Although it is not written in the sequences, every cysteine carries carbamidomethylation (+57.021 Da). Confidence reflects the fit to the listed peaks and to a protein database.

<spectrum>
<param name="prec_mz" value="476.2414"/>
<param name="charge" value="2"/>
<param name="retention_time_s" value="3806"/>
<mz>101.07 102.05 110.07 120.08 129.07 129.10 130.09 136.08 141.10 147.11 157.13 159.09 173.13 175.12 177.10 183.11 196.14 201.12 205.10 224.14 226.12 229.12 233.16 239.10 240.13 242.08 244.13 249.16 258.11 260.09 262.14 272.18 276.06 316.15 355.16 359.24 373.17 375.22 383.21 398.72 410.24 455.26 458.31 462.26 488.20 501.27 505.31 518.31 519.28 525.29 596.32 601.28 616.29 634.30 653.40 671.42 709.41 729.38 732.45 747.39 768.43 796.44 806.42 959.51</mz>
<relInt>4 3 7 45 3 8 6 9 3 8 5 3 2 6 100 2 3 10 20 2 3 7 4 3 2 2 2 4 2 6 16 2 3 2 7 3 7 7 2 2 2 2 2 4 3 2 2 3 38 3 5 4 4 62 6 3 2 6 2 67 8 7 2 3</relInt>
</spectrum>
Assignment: GFLDGSLDK
Probability: 99%
Mods: none
Error: -2.8 ppm
Source protein: Cytochrome P450 20A1 (CYP20A1, Q6UW02)
Residues: 208-216
Protein's organism: Homo sapiens
Neutral mass: 950.468 Da
Labelled peaks: 147.11 [y1] | 262.14 [y2] | 375.22 [y3] | 462.26 [y4] | 519.28 [y5] | 634.30 [y6] | 747.39 [y7] | 205.10 [b2] | 129.10 [y1-H2O] | 130.09 [y1-NH3] | 244.13 [y2-H2O] | 501.27 [y5-H2O] | 616.29 [y6-H2O] | 729.38 [y7-H2O] | 177.10 [a2] | 173.13 [int(SL-CO)] | 183.11 [int(SL-H2O)] | 201.12 [int(SL)] | 229.12 [int(LD)] | 242.08 [int(DGS-H2O)] | 260.09 [int(DGS)] | 316.15 [int(SLD)] | 373.17 [int(LDGS)] | 120.08 [imm(F)]

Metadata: In terms of species, the sample is from Homo sapiens. Recorded for this sample: material: retinal pigment epithelium, organelle-enriched fraction; clinical group: no AMD (Minnesota Grading System stage 1). Proteolytic enzyme: trypsin. Recorded on Orbitrap Fusion Lumos.